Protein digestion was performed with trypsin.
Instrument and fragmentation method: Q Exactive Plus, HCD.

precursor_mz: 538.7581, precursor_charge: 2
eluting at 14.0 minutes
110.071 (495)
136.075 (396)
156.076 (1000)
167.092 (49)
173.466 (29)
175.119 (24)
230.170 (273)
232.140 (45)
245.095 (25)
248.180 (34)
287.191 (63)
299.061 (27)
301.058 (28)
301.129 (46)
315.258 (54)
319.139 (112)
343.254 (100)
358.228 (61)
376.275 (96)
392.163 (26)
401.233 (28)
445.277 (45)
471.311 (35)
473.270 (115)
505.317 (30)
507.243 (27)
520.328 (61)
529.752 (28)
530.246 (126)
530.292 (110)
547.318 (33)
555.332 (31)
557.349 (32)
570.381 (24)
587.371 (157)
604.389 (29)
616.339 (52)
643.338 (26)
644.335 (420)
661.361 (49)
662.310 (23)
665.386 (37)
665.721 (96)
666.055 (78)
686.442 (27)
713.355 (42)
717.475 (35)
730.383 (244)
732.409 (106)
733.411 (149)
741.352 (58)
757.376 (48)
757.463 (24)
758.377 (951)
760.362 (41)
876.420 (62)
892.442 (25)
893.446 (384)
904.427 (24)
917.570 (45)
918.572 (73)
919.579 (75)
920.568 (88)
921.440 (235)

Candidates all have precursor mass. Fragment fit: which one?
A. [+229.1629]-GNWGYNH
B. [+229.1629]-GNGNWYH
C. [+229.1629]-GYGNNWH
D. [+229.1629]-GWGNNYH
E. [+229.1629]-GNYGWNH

The answer is D. Matched b and y ion counts: 5 for A, 6 for B, 3 for C, 8 for D and 4 for E.

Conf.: 99%
Marked peaks:
Imm-H	110.07
Imm-Y	136.08
y1	156.08
tag ion	230.17
b1	287.19
y2-18	301.13
y2	319.14
a2	445.28
b2	473.27
precursor-18^2	529.75
precursor-17^2	530.25
b3	530.29
a4	616.34
b4	644.34
a5	730.38
b5-17	741.35
b5	758.38
a6	893.45
b6	921.44